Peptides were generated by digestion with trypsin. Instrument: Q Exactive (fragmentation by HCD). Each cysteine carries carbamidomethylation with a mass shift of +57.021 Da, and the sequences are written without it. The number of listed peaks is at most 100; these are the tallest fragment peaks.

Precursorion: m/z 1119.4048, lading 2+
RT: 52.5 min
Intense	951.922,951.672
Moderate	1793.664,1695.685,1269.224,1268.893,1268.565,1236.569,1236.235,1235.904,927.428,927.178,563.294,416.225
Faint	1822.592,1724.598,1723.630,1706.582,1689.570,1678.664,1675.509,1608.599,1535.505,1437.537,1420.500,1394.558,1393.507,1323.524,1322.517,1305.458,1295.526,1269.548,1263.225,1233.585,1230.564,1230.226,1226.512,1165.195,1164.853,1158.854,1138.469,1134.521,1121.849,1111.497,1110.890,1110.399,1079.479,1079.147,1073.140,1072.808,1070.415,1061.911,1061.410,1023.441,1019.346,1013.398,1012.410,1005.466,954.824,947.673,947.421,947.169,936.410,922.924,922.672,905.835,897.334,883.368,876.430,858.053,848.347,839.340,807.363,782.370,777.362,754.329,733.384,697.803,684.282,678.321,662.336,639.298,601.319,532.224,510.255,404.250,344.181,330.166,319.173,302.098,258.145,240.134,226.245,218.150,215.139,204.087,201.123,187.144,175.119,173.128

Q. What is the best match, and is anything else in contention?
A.
1. SLESDGNDDS[+79.9663]DSEEDFPGSR	99%

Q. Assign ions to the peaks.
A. 416.225 -> y4 | 563.294 -> y5 | 173.128 -> a2 | 807.363 -> y7 | 201.123 -> b2 | 678.321 -> y6 | 1070.415 -> precursor-H3PO4^2 | 1023.441 -> y9 | 1706.582 -> y15 | 175.119 -> y1 | 1323.524 -> y12-H3PO4 isotope | 1822.592 -> b16 | 319.173 -> y3 | 1110.890 -> precursor-NH3^2 | 1322.517 -> y12-H3PO4 | 954.824 -> y17^2 | 1437.537 -> y13-H3PO4 | 1305.458 -> y11 | 1535.505 -> y13 | 1608.599 -> y15-H3PO4 | 936.410 -> y8 | 330.166 -> b3 | 1724.598 -> b16-H3PO4 | 532.224 -> b5 | 1675.509 -> b15 | 1110.399 -> precursor-H2O^2 | 1138.469 -> y10 | 1019.346 -> y18^2 | 1689.570 -> y15-NH3 | 1420.500 -> y12 | 905.835 -> y17-H3PO4^2 | 1723.630 -> y16-H3PO4